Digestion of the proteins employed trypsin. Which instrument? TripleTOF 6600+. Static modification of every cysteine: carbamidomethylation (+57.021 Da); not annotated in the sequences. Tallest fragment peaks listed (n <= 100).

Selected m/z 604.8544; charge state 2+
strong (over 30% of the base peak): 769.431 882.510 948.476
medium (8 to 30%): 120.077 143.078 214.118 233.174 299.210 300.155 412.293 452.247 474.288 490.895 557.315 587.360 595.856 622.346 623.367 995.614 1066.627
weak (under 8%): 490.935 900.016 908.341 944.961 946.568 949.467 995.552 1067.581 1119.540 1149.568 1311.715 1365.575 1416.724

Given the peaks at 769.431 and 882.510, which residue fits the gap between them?
The gap comes to 113.079. The residue that fits is leucine or isoleucine (L/I), residue mass 113.084.

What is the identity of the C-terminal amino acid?
Lysine, written K.

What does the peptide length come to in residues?
Residues: 12.

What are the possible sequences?
AAAILFGLGFTK, probability 0.99

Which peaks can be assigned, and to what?
452.25,y4
622.35,y6
769.43,y7
882.51,y8
1066.63,y10
214.12,b3
587.36,b6
595.86,parent-H2O++

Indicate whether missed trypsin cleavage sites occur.
It has none.

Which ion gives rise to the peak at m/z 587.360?
Peak at m/z 587.360, assigned b6: the first 6 residues (AAAILF), charge 1+.

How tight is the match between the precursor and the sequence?
The m/z calculates to 604.8555, so the error is -1.9 ppm.

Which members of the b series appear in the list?
b3 and b6.